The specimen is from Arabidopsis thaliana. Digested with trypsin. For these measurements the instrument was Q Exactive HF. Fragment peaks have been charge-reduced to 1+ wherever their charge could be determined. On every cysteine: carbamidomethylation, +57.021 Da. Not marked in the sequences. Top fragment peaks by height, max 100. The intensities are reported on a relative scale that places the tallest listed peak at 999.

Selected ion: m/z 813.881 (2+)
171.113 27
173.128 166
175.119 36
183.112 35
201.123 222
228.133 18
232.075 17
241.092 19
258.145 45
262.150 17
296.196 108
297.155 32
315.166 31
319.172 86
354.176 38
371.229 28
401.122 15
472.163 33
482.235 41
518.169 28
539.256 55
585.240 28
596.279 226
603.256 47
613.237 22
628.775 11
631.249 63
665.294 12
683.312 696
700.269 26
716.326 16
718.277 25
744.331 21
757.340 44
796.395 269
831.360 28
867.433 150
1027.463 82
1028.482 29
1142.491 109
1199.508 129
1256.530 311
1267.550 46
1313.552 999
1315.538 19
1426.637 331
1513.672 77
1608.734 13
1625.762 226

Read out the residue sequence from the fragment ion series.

The precursor is at m/z 813.881, its charge is 2+, and its neutral mass is 1625.747 Da.

The y series goes from the C-terminus, and its starting value is water plus a proton (19.018):
y1 175.119: +156.101 = R
y2 262.150: +87.031 = S
y3 319.172: +57.022 = G
y4 482.235: +163.063 = Y
y5 539.256: +57.021 = G
y6 596.279: +57.023 = G
y7 683.312: +87.033 = S
y8 796.395: +113.083 = L/I
y9 867.433: +71.038 = A
y10 1027.463: +160.030 = C(+57.02)
y11 1142.491: +115.028 = possibly D
y12 1199.508: +57.017 = G
y13 1256.530: +57.022 = G
y14 1313.552: +57.022 = G
y15 1426.637: +113.085 = L/I
y16 1513.672: +87.035 = S
End of the y ladder to MH+: 113.08 = L/I

b ladder (N-terminus first), start = proton (1.007):
b2 201.123: +200.116 = a gap that fits L/I + S, or T + V (order open)
b4 371.229: +170.106 = a gap that fits A + V, or G + L/I (order open)
b ion 831.360: +460.131 = a stretch that the mass alone does not identify

These steps get as far as LSLGGG{115.028}CALSGGYGSR, leaving the gaps open. I and L are not distinguished.

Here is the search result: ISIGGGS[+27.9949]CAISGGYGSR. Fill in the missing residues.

115.028 = S[+27.9949] (calculated 115.027)
The peptide's calculated mass is 1625.747 Da.

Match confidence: 0.90
Assigned peaks: 1313.55 = y(14)+, 683.31 = y(7)+, 1426.64 = y(15)+, 1256.53 = y(13)+, 796.40 = y(8)+, 596.28 = y(6)+, 201.12 = b(2)+, 173.13 = a(2)+, 867.43 = y(9)+, 1199.51 = y(12)+, 1142.49 = y(11)+, 296.20 = b(3)-H2O+, 319.17 = y(3)+, 1027.46 = y(10)+, 1513.67 = y(16)+, 539.26 = y(5)+, 258.15 = internal SIG, 757.34 = y(16)++, 482.24 = y(4)+, 175.12 = y(1)+, 183.11 = b(2)-H2O+, 315.17 = internal SIGG, 371.23 = b(4)+, 831.36 = b(9)+, 171.11 = internal IG, 228.13 = internal IGG, 262.15 = y(2)+, 232.08 = internal CA, 665.29 = y(7)-H2O+, 628.78 = y(13)++